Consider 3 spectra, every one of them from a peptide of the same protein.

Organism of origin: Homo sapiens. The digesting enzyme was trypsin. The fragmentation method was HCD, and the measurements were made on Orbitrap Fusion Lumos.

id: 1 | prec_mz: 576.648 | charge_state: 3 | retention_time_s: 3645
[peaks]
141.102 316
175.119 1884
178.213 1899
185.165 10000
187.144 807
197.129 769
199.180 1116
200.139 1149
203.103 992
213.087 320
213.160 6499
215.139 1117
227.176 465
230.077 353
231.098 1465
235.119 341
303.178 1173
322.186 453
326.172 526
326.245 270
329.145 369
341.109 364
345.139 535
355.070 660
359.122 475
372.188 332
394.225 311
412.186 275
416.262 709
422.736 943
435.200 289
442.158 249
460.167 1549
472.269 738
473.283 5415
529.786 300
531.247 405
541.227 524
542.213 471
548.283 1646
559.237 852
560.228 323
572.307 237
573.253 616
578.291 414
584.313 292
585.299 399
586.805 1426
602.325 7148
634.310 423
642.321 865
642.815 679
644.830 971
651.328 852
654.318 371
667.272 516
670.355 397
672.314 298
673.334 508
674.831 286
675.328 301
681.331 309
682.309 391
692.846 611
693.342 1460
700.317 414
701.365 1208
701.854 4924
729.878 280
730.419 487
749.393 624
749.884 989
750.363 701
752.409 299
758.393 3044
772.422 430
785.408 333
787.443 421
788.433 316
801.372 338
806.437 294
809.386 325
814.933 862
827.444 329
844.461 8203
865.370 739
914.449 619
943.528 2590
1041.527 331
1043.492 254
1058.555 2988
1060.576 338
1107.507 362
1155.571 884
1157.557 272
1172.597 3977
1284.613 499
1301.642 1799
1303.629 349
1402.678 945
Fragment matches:
175.119 → y1 +R
303.178 → y2 +Q
416.262 → y3 +L
473.283 → y4 +G
602.325 → y5 +E
844.461 → y6 +K(+114.04)
422.736 → y6++
943.528 → y7 +V
472.269 → y7++
1058.555 → y8 +D
529.786 → y8++
1172.597 → y9 +N
586.805 → y9++
1301.642 → y10 +E
651.328 → y10++
1402.678 → y11 +T
701.854 → y11++
758.393 → y12++ +I
814.933 → y13++ +L
213.160 → b2 +VL
326.245 → b3 +I
785.408 → b7
584.313 → y5-H2O
585.299 → y5-NH3
827.444 → y6-NH3
1041.527 → y8-NH3
1155.571 → y9-NH3
578.291 → y9-NH3++
1284.613 → y10-NH3
642.321 → y10-H2O++
642.815 → y10-NH3++
692.846 → y11-H2O++
693.342 → y11-NH3++
749.393 → y12-H2O++
749.884 → y12-NH3++
185.165 → a2
187.144 → internal IT-CO
197.129 → internal IT-H2O
199.180 → internal LI-CO
203.103 → internal TE-CO
213.087 → internal TE-H2O
215.139 → internal IT
227.176 → internal LI
230.077 → internal ND
231.098 → internal TE
329.145 → internal NDV
341.109 → internal END-H2O
345.139 → internal TEN
359.122 → internal END
372.188 → internal K(+114.04)E
460.167 → internal TEND
Interpretation: VLITENDVK(+114.04)EGLQR, probability 0.99

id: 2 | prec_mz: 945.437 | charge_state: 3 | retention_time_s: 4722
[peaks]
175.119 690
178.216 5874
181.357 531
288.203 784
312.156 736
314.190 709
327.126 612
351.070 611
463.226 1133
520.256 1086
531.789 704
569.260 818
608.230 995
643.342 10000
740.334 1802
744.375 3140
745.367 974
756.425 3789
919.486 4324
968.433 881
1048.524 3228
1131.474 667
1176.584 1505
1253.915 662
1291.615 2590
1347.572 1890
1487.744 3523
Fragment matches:
175.119 → y1 +R
288.203 → y2 +L
643.342 → y5 +PEE
756.425 → y6 +L
919.486 → y7 +Y
1048.524 → y8 +E
1176.584 → y9 +Q
1291.615 → y10 +D
1487.744 → y12 +PV
744.375 → y12++
463.226 → b3 +GYK(+114.04)
740.334 → b5 +YN
968.433 → b7 +PM
1131.474 → b8 +Y
1347.572 → b10 +SE
312.156 → internal PVD
569.260 → internal PVDQE
Interpretation: GYK(+114.04)YNPMYSEPVDQEYLPEELR, probability 0.99

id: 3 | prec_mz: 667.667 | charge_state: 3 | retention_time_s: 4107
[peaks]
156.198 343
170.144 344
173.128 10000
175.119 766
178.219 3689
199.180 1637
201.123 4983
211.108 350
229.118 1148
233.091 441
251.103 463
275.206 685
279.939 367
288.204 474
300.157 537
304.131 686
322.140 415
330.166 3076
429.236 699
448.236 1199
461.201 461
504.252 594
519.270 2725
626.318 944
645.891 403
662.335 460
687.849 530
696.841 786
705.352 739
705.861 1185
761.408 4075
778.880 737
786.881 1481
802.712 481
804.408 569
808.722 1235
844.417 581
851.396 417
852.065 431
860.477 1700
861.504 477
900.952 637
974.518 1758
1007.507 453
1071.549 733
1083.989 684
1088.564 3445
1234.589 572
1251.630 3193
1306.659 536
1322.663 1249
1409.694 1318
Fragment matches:
175.119 → y1 +R
288.204 → y2 +L
448.236 → y3 +C(+57.02)
519.270 → y4 +A
761.408 → y5 +K(+114.04)
860.477 → y6 +V
974.518 → y7 +N
1088.564 → y8 +N
1251.630 → y9 +Y
626.318 → y9++
1322.663 → y10 +A
1409.694 → y11 +S
705.352 → y11++
786.881 → y12++ +Y
201.123 → b2 +SI
330.166 → b3 +E
429.236 → b4 +V
1234.589 → y9-NH3
696.841 → y11-NH3++
173.128 → a2
211.108 → internal EV-H2O
229.118 → internal EV
233.091 → internal YS-H2O
251.103 → internal YS
304.131 → internal YSA-H2O
322.140 → internal YSA
Interpretation: SIEVYSAYNNVK(+114.04)AC(+57.02)LR, probability 0.99

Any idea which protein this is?
ATPase WRNIP1 (WRNIP1, Q96S55).

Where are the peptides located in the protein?
VLITENDVKEGLQR (474-487), SIEVYSAYNNVKACLR (590-605), GYKYNPMYSEPVDQEYLPEELR (634-655).

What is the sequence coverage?
Coverage: 52 of 665 residues, 8%.